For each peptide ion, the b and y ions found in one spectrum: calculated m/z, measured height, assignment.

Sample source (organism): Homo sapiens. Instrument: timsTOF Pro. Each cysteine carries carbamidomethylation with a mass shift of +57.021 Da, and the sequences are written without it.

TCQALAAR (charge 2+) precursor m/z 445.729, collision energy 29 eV
246.156 29 y2
317.193 23 y3
430.277 32 y4
461.181 27 b4
501.314 41 y5
629.373 100 y6
789.404 31 y7

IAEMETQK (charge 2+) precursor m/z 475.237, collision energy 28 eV
314.171 100 b3
376.219 57 y3
505.262 42 y4
636.302 42 y5
765.345 96 y6
836.382 45 y7

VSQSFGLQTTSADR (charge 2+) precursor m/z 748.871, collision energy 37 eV
650.310 100 y6
778.369 67 y7
891.453 36 y8
948.474 45 y9
948.479 34 b9
1182.575 41 y11

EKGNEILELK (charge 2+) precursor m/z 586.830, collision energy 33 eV
260.197 44 y2
315.166 45 b3
389.239 35 y3
429.209 60 b4
502.324 100 y4
558.252 10 b5
615.408 53 y5
671.336 39 b6
744.450 15 y6
784.420 12 b7
858.493 61 y7
913.463 41 b8
915.515 91 y8
1026.547 22 b9
1043.609 55 y9

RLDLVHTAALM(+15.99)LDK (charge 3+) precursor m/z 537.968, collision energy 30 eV
367.719 58 b6++
375.224 81 y3
385.219 64 b3
389.212 48 y7++
418.243 89 b7++
453.761 65 b8++
489.280 81 b9++
498.303 45 b4
522.259 29 y4
545.822 79 b10++
597.372 100 b5
675.882 82 b12++
706.380 50 y6
777.417 44 y7
835.478 59 b7
878.465 57 y8

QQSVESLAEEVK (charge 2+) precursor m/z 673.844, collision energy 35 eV
246.181 59 y2
375.224 100 y3
443.225 71 b4
575.304 87 y5
688.388 65 y6
775.420 59 y7
904.462 68 y8
1003.531 82 y9
1090.563 81 y10
1200.574 61 b11